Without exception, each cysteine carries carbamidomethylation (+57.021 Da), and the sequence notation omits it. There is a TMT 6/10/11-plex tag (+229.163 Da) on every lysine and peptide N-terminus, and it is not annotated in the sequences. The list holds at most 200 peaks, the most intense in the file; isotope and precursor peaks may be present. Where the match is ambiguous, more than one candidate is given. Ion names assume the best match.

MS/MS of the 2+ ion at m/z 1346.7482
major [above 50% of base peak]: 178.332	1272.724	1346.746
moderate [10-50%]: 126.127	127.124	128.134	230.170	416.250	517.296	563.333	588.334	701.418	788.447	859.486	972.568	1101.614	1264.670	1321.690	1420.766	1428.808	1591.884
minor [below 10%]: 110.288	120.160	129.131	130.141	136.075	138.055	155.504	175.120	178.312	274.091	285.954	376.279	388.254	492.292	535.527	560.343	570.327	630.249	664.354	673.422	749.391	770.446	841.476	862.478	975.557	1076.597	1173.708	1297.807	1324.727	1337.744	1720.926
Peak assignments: 175.120: y1, 492.292: y4, 563.333: y5, 749.391: y7, 862.478: y8, 975.557: y9, 1076.597: y10, 1272.724: y12, 1428.808: y14, 1591.884: y15, 1720.926: y16, 416.250: b1, 517.296: b2, 588.334: b3, 701.418: b4, 788.447: b5, 859.486: b6, 972.568: b7, 1101.614: b8, 1264.670: b9, 1321.690: b10, 1420.766: b11, 570.327: b3-H2O, 770.446: b5-H2O, 841.476: b6-H2O, 388.254: a1, 560.343: a3, 673.422: a4, 1337.744: parent-H2O^2, 1346.746: parent^2, 136.075: immonium Y, 230.170: intact tag, 126.127: reporter, 127.124: reporter, 128.134: reporter, 129.131: reporter, 130.141: reporter
Ranking:
1) WTAISALEYGVPVTLIGEAVFAR | high, 99%
Modifications: only the fixed ones; Elemental formula: C124[13C]4H199N28[15N]O34; Calculated mass: 2691.4839 Da; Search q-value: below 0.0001; From protein: 6-phosphogluconate dehydrogenase, decarboxylating (PGD, P52209); Protein's organism: Homo sapiens; Precursor neutral mass: 2691.482 Da; Residues the ladder does not order: P12-V13, G17-E18, V20-A22

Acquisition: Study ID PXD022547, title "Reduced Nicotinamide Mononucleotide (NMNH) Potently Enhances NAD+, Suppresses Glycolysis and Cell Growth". In terms of species, the sample is from Homo sapiens. The peptides come from proteins digested with trypsin. Acquisition: HCD on Orbitrap Fusion Lumos.